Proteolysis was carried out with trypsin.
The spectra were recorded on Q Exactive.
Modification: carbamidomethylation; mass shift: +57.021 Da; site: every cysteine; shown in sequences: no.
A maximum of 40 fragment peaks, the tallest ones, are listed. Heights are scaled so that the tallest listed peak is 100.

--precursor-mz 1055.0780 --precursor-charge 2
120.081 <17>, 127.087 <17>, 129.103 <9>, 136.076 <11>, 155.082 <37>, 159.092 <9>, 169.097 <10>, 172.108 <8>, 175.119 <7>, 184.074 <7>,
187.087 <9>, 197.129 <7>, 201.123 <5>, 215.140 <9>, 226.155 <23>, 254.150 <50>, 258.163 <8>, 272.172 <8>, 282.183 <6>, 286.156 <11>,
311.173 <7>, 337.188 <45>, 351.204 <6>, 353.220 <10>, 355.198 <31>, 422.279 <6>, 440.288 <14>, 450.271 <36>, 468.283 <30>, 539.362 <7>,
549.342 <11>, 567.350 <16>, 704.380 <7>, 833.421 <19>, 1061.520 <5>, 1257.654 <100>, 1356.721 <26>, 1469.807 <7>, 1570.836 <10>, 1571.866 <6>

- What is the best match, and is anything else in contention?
  - VWPGVTIVPVLDETSIMPR - almost certain, 99%

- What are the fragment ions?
  159.092 is imm. W | 175.119 is y1 | 254.150 is internal-PGV | 258.163 is a2 | 272.172 is y2 | 286.156 is b2 | 355.198 is internal-PGVT | 468.283 is internal-PGVTI | 567.350 is internal-PGVTIV | 704.380 is y6 | 833.421 is y7 | 1257.654 is y11 | 1356.721 is y12 | 1469.807 is y13